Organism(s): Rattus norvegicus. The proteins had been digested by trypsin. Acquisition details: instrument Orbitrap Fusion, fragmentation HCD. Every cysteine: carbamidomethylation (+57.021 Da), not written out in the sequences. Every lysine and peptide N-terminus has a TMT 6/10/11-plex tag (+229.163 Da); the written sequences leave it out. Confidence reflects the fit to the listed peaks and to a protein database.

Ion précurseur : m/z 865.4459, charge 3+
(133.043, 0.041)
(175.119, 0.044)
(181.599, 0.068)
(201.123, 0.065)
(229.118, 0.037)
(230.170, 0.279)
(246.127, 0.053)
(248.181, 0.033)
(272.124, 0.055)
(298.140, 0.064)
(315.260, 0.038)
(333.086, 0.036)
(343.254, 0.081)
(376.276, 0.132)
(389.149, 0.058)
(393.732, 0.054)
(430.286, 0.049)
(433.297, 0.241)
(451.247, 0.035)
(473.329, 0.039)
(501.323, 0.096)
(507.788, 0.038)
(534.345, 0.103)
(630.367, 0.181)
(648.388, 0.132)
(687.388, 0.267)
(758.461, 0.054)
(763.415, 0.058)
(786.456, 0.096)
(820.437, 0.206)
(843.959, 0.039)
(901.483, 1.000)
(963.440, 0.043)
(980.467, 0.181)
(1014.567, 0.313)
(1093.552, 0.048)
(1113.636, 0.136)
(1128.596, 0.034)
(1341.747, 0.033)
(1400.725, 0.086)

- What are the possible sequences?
  ISAEGVDIVLDCLCGDNTGK - very high

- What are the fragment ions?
  376.276 (y1), 433.297 (y2), 534.345 (y3), 648.388 (y4), 763.415 (y5), 820.437 (y6), 980.467 (y7), 1093.552 (y8), 343.254 (b1), 430.286 (b2), 501.323 (b3), 630.367 (b4), 687.388 (b5), 786.456 (b6), 901.483 (b7), 1014.567 (b8), 1113.636 (b9), 1341.747 (b11), 963.440 (y7-NH3), 315.260 (a1), 473.329 (a3), 758.461 (a6), 201.123 (internal DI-CO), 229.118 (internal DI), 272.124 (internal GVD), 333.086 (internal CGD), 389.149 (internal LDC), 133.043 (C(cam) immonium), 230.170 (intact tag)

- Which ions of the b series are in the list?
  b1, b2, b3, b4, b5, b6, b7, b8, b9 and b11.

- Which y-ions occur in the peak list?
  y1, y2, y3, y4, y5, y6, y7 and y8.

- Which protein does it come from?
  Vesicle amine transport 1-like (Vat1l, M0R3N4), residues 240 to 259.